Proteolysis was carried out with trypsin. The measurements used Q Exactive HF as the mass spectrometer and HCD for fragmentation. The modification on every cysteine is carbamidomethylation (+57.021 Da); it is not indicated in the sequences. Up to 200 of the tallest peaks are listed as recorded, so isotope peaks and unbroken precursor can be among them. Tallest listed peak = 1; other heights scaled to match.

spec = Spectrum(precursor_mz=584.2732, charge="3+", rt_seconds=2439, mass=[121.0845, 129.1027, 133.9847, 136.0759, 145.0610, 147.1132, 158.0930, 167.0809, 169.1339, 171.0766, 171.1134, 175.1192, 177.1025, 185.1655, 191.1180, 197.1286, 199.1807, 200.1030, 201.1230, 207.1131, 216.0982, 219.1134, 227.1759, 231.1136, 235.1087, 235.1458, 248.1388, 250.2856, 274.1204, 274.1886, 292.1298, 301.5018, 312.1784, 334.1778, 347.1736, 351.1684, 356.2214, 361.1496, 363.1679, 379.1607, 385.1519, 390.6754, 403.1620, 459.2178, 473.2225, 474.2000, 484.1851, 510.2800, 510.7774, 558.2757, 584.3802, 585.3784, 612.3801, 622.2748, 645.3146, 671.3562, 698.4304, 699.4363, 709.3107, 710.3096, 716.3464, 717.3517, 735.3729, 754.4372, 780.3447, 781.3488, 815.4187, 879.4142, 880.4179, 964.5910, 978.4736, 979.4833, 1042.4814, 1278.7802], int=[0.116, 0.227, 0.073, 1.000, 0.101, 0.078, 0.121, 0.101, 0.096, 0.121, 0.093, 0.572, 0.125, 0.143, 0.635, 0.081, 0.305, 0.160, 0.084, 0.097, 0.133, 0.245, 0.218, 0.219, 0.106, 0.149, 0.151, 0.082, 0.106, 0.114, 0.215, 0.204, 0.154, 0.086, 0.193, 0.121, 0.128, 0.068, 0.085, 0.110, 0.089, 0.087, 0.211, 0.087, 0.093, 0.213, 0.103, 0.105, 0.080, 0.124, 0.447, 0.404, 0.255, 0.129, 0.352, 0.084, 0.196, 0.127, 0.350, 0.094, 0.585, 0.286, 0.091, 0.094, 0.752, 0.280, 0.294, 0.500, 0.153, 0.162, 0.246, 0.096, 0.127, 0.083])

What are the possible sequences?
#1 FAQFSGAYVASYM[+15.9949]HR (confident)

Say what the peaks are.
175.1192,y1
312.1784,y2
459.2178,y3
622.2748,y4
709.3107,y5
780.3447,y6
390.6754,y6^2+
879.4142,y7
219.1134,b2
347.1736,b3
158.0930,y1-NH3
558.2757,y4-CH4SO
645.3146,y5-CH4SO
716.3464,y6-CH4SO
815.4187,y7-CH4SO
978.4736,y8-CH4SO
191.1180,a2
216.0982,int SGA
274.1204,int FSG-H2O
292.1298,int FSG
334.1778,int AYV
363.1679,int QFS
379.1607,int SGAY
136.0759,imm(Y)
710.3096,y5 M+1
717.3517,y6-CH4SO M+1
781.3488,y6 M+1
880.4179,y7 M+1
979.4833,y8-CH4SO M+1

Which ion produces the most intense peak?
The annotation at m/z 136.0759 is imm(Y), which stands for the immonium ion of tyrosine.

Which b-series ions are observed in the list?
b2 and b3.

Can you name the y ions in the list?
y1, y2, y3, y4, y5, y6 and y7.

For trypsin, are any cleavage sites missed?
The peptide contains none.